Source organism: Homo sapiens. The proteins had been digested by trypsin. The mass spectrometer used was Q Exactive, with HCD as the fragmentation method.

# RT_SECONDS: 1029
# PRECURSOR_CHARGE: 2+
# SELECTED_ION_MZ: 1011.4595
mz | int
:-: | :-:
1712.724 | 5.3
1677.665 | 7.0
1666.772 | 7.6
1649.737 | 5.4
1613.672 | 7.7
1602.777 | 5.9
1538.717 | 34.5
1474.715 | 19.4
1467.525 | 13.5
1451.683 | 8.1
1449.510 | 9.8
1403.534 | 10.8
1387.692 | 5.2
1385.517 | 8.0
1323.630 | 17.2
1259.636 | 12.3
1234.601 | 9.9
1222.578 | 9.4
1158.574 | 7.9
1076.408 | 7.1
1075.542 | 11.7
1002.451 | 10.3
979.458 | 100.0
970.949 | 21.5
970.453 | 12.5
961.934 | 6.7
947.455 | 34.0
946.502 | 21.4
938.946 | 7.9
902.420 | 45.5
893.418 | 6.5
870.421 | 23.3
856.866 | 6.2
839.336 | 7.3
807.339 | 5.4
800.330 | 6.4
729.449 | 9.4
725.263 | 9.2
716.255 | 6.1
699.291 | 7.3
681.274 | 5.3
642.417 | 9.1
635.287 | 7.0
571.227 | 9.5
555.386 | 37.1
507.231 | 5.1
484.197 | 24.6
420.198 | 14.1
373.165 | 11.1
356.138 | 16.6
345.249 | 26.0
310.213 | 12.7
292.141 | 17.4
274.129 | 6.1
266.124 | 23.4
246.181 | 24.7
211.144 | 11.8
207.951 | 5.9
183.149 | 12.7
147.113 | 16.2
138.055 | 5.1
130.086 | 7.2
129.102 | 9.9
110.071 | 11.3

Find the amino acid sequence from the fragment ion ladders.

From precursor m/z 1011.4595 and charge 2+, the neutral mass comes to 2020.904 Da.

y ladder (C-terminus first), start = water + proton (19.018):
y1 147.113: +128.095 = K
y2 246.181: +99.068 = V
y3 345.249: +99.068 = V
y5 555.386: +210.137 = a gap, perhaps L/I + P
y6 642.417: +87.031 = S
y7 729.449: +87.032 = S
y9 946.502: +217.053 = a gap, perhaps C(+57.02) + G
y10 1075.542: +129.040 = E
y11 1222.578: +147.036 = M(+15.99)
y12 1323.630: +101.052 = T
y13 1451.683: +128.053 = Q
y14 1538.717: +87.034 = S
y15 1666.772: +128.055 = Q
Beyond the last y ion, up to the whole peptide (MH+): 355.14 = residues not identified by this step

b series, reading in from the N-terminus, initial value a proton (1.007):
b ion 356.138: +355.131 = residues not identified by this step
b ion 484.197: +128.059 = Q
b ion 571.227: +87.030 = S
b ion 699.291: +128.064 = Q
b ion 800.330: +101.039 = T
b ion 1076.408: +276.078 = a gap, perhaps E + M(+15.99)
b ion 1467.525: +391.117 = residues not identified by this step
b ion 1677.665: +210.140 = a gap, perhaps L/I + P
(MH+ - H2O) less the final b ion: 326.24 = residues not identified by this step

What the steps support is [355.131]QSQTM[Oxidation]E[217.053]SS[210.140]VVK; they leave the rest open.

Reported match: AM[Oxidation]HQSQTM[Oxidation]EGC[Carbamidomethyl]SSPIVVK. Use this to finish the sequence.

355.131 Da is AM[Oxidation]H, whose residues add up to 355.131.
217.053 Da is GC[Carbamidomethyl], whose residues add up to 217.052.
210.140 Da is PI, whose residues add up to 210.137.
Total: 2020.902 Da calculated, 2020.904 Da from the precursor.

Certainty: almost certain
Peaks accounted for:
147.113: y1
246.181: y2
345.249: y3
555.386: y5
642.417: y6
729.449: y7
946.502: y9
1075.542: y10
1222.578: y11
1323.630: y12
1451.683: y13
1538.717: y14
1666.772: y15
902.420: y16^2+
356.138: b3
484.197: b4
571.227: b5
699.291: b6
800.330: b7
1076.408: b9
1467.525: b13
1677.665: b15
839.336: b15^2+
129.102: y1-H2O
130.086: y1-NH3
1158.574: y11-CH4SO
1259.636: y12-CH4SO
1387.692: y13-CH4SO
1474.715: y14-CH4SO
1602.777: y15-CH4SO
1649.737: y15-NH3
870.421: y16-CH4SO^2+
893.418: y16-H2O^2+
292.141: b3-CH4SO
420.198: b4-CH4SO
507.231: b5-CH4SO
635.287: b6-CH4SO
681.274: b6-H2O
1403.534: b13-CH4SO
1449.510: b13-H2O
725.263: b13-H2O^2+
1613.672: b15-CH4SO
1712.724: b16-CH4SO
979.458: prec-CH4SO^2+
1002.451: prec-H2O^2+
183.149: int. PI-CO
211.144: int. PI
266.124: int. HQ
310.213: int. PIV
110.071: Imm-H